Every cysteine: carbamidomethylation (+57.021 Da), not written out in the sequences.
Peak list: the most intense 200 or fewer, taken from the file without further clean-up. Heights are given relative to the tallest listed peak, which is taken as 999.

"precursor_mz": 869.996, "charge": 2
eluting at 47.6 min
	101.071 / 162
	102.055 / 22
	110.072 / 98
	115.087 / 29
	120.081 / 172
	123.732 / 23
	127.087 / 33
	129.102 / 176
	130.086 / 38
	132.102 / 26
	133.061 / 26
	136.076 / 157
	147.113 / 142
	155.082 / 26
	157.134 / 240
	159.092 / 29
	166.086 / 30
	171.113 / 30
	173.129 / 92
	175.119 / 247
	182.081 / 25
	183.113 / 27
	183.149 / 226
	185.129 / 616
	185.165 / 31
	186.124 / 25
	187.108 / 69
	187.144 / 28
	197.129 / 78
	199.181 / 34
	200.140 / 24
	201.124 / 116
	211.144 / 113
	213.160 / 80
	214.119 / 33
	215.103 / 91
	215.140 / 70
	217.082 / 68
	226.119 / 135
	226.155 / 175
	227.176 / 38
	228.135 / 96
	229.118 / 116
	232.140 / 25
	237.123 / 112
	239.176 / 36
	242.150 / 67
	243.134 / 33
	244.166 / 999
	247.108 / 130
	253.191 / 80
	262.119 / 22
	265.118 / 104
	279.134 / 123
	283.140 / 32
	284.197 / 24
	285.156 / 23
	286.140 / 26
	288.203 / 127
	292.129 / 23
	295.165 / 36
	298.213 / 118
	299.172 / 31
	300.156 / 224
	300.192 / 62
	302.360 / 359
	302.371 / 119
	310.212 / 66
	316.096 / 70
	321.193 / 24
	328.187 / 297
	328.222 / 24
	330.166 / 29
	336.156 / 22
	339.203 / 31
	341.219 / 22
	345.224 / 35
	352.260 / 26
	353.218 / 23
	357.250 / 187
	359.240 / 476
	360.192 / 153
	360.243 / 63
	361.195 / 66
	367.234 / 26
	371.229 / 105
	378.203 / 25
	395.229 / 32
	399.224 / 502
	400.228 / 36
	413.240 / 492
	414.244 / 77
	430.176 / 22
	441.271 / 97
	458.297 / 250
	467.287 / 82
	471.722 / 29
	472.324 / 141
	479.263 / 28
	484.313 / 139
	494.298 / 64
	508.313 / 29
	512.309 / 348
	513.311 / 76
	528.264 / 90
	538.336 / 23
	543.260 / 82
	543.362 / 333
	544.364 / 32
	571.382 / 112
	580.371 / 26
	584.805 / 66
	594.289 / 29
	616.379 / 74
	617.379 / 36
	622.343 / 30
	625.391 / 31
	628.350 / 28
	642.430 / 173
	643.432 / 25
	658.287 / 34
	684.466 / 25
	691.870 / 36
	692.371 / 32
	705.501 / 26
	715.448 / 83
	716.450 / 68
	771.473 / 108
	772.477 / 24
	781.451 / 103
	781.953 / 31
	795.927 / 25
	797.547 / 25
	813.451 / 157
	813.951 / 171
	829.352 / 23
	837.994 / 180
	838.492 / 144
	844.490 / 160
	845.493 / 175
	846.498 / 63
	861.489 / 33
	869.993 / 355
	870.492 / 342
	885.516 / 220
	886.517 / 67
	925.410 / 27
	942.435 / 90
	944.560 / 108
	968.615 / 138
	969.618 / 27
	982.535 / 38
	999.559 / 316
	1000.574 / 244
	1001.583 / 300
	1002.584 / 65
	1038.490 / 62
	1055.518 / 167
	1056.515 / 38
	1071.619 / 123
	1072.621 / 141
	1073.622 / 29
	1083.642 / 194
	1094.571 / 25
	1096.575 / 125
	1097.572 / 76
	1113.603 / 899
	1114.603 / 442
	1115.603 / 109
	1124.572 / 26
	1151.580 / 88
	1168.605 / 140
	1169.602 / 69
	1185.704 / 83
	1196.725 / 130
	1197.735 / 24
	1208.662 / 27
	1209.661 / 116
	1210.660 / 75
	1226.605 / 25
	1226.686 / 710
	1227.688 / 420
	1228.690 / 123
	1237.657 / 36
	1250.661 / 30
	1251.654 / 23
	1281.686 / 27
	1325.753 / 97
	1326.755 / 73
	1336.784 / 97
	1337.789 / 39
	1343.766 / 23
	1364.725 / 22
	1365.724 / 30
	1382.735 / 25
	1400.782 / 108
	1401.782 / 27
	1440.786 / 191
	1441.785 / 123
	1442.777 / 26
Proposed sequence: LPQGM(ox)IDGNLLITLPK
ID confidence: 99%
Theoretical neutral mass: 1737.9699 Da
Explained intensity: 29%
Backbone bonds with an ion: 14 of 15
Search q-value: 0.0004
Measured neutral mass: 1737.977 Da
Annotated peaks: 147.113 (y1), 244.166 (y2), 357.250 (y3), 458.297 (y4), 571.382 (y5), 684.466 (y6), 797.547 (y7), 968.615 (y9), 1083.642 (y10), 1196.725 (y11), 1343.766 (y12), 1400.782 (y13), 813.451 (y15²⁺), 211.144 (b2), 339.203 (b3), 543.260 (b5), 942.435 (b9), 1055.518 (b10), 1168.605 (b11), 1281.686 (b12), 1382.735 (b13), 129.102 (y1-H2O), 130.086 (y1-NH3), 226.155 (y2-H2O), 441.271 (y4-NH3), 1325.753 (y12-H2O), 1336.784 (y13-CH4SO), 781.451 (y15-CH4SO²⁺), 321.193 (b3-H2O), 479.263 (b5-CH4SO), 925.410 (b9-NH3), 1038.490 (b10-NH3), 1151.580 (b11-NH3), 1364.725 (b13-H2O), 183.149 (a2), 837.994 (precursor-CH4SO²⁺), 869.993 (precursor²⁺), 283.140 (int(PQG)), 285.156 (int(GNL)), 286.140 (int(IDG)), 310.212 (int(LIT-H2O)), 328.222 (int(LIT)), 341.219 (int(NLL)), 430.176 (int(PQGM(ox))), 658.287 (int(PQGM(ox)ID)), 101.071 (imm Q), 781.953 (y15-CH4SO²⁺ iso1), 813.951 (y15²⁺ iso1), 838.492 (precursor-CH4SO²⁺ iso1), 870.492 (precursor²⁺ iso1), 969.618 (y9 iso1), 1056.515 (b10 iso1), 1169.602 (b11 iso1), 1197.735 (y11 iso1), 1326.755 (y12-H2O iso1), 1337.789 (y13-CH4SO iso1), 1365.724 (b13-H2O iso1), 1401.782 (y13 iso1)
Probably co-isolated: LAIDVLNNNEVAIALR, 2+, precursor 869.50. Ions: 175.119 (y1), 185.129 (b2), 288.203 (y2), 298.213 (b3), 359.240 (y3), 413.240 (b4), 472.324 (y4), 512.309 (b5), 543.362 (y5), 625.391 (b6), 642.430 (y6), 771.473 (y7), 885.516 (y8), 999.559 (y9), 1113.603 (y10), 1226.686 (y11), 1440.786 (y13)

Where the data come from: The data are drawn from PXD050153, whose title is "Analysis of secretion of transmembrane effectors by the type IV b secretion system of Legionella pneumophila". Taxon: Legionella pneumophila. Cleavage enzyme: trypsin. These are HCD spectra acquired on Q Exactive.